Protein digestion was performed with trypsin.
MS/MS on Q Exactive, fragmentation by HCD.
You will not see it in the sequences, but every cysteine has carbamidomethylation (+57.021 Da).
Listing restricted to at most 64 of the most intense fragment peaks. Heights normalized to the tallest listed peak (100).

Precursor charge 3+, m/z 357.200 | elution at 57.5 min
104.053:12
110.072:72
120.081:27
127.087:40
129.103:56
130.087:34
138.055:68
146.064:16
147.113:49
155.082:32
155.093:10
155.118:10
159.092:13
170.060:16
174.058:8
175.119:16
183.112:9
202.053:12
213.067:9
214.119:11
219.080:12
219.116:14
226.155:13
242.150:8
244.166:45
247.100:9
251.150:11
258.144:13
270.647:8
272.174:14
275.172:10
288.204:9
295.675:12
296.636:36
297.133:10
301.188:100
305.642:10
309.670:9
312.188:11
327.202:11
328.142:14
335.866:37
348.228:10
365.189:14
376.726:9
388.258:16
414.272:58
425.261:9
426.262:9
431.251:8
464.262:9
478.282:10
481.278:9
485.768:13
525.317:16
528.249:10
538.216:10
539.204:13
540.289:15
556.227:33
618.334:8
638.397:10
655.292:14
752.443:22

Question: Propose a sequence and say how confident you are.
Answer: SMVNLHIQK
P(correct): 85%
Not ruled out: -

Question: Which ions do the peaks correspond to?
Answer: 147.11 -> y1, 275.17 -> y2, 388.26 -> y3, 525.32 -> y4, 638.40 -> y5, 752.44 -> y6, 376.73 -> y6 2+, 426.26 -> y7 2+, 219.08 -> b2, 129.10 -> y1-H2O, 130.09 -> y1-NH3, 258.14 -> y2-NH3, 528.25 -> b5-NH3, 327.20 -> VNL internal, 464.26 -> VNLH internal, 104.05 -> immonium M, 110.07 -> immonium H

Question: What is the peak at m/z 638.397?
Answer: You are looking at y5 at m/z 638.397, which corresponds to the last 5 residues (LHIQK), charge 1+.

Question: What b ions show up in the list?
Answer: b2.